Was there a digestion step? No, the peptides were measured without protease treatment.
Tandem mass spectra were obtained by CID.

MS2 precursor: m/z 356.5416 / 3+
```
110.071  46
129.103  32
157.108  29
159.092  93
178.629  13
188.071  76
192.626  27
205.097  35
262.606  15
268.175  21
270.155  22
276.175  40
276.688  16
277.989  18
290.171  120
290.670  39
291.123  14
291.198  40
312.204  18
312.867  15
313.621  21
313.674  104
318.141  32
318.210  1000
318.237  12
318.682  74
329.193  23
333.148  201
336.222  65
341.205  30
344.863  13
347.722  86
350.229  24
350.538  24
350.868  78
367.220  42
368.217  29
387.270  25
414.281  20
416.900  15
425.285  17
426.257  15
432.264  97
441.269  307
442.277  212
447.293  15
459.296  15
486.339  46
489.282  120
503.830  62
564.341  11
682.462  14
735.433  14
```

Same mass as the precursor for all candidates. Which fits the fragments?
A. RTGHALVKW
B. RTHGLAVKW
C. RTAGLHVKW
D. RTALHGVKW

D

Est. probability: 99%
Explained peaks:
- 110.071: imm. H
- 159.092: imm. W
- 205.097: y1
- 290.171: b5²⁺
- 313.674: y5²⁺
- 318.682: b6²⁺
- 329.193: b3
- 350.538: parent-H2O³⁺
- 350.868: parent-NH3³⁺
- 368.217: b7²⁺
- 414.281: a4
- 432.264: y3
- 442.277: b4
- 489.282: y4
- 735.433: b7